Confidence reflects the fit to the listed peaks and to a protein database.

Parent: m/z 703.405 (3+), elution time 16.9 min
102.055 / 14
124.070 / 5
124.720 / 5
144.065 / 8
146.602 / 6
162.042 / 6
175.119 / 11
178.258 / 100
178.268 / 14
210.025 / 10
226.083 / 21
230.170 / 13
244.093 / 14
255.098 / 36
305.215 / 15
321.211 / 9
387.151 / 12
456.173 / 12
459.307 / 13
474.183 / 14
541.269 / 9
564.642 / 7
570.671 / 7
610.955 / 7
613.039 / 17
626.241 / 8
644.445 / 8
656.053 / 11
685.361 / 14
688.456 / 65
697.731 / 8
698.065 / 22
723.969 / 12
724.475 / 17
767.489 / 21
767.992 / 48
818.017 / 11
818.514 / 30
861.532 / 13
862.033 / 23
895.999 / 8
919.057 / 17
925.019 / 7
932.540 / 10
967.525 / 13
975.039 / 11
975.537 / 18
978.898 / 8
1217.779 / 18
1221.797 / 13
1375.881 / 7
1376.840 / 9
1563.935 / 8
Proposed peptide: (ac)-TENSTSAPAAK(tmtpro)PK(tmtpro)R (secure, 99%)
PTMs: acetylation on the N-terminus, a TMTpro tag on K11 and a TMTpro tag on K13 | Elemental formula: C78[13C]14H156N22[15N]4O29 | Monoisotopic mass: 2107.1883 Da | Backbone bonds with an ion: 7 of 13 | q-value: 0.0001 | Order not shown by the fragments: E2-N3, P8-K13
Annotation: 175.119 y1, 688.456 y7++, 723.969 y8++, 767.489 y9++, 818.017 y10++, 861.532 y11++, 144.065 b1, 387.151 b3, 474.183 b4, 255.098 b2-H2O, 456.173 b4-H2O, 697.731 precursor-NH3+++, 102.055 E immonium, 305.215 intact tag, 724.475 y8++ M+1, 862.033 y11++ M+1

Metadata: The sample derives from Mus musculus. Experimental condition: material: heart. The peptides result from digestion with trypsin. The mass spectrometer used was Orbitrap Fusion Lumos, with HCD as the fragmentation method.